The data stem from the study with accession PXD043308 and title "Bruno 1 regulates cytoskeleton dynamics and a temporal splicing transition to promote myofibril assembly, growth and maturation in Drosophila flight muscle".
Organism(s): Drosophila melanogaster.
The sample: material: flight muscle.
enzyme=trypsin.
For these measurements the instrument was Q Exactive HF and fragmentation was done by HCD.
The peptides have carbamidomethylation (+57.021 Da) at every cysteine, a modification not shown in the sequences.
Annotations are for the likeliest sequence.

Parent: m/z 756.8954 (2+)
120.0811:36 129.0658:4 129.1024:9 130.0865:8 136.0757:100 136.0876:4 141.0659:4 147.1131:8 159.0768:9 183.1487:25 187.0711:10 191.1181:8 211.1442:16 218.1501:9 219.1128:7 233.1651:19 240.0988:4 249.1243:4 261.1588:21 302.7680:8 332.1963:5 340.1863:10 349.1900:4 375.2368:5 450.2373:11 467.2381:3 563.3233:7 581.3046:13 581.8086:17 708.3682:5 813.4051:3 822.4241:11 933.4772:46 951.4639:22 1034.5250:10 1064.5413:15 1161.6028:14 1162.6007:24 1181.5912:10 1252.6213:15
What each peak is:
375.2368,y3 +LSR
708.3682,y6 +FAD
933.4772,y8 +PQ
467.2381,y8^2
1034.5250,y9 +T
1181.5912,y10 +F
1252.6213,y11 +A
261.1588,b2 +IF
332.1963,b3 +A
233.1651,a2
120.0811,immonium F
Match: IFAFTPQFADLSR
Reliability: 0.99
Competing matches: none in contention
Theoretical neutral mass: 1511.7773 Da | Explained intensity: 31% | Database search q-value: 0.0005 | Precursor neutral mass: 1511.776 Da